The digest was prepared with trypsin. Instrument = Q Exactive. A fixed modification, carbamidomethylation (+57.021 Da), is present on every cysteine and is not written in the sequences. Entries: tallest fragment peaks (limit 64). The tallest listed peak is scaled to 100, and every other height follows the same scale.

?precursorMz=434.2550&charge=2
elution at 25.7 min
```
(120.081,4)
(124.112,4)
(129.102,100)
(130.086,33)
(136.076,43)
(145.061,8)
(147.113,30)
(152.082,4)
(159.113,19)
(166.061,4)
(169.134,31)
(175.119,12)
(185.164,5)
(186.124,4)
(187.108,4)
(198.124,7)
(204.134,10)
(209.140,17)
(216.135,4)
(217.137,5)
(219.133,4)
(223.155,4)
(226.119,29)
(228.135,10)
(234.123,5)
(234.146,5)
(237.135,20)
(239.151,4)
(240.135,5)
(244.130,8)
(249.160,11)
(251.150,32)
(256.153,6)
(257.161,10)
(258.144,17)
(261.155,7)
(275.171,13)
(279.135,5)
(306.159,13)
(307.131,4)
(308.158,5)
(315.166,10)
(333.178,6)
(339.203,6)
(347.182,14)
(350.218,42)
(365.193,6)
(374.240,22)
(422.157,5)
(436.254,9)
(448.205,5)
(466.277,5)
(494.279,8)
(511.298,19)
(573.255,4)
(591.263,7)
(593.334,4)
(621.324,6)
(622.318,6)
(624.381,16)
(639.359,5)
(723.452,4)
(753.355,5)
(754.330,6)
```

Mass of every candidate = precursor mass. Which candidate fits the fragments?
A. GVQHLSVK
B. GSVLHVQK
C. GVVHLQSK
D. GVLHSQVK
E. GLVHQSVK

The answer is B. A count of matched b and y ions gives 2 for A, 10 for B, 2 for C, 4 for D and 2 for E.

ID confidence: 99%
Annotated peaks:
- 147.113: y1
- 275.171: y2
- 374.240: y3
- 511.298: y4
- 256.153: y4(2+)
- 624.381: y5
- 723.452: y6
- 145.061: b2
- 244.130: b3
- 593.334: b6
- 129.102: y1-H2O
- 130.086: y1-NH3
- 257.161: y2-H2O
- 258.144: y2-NH3
- 226.119: b3-H2O
- 339.203: b4-H2O
- 216.135: a3
- 350.218: internal-VLH
- 365.193: internal-HVQ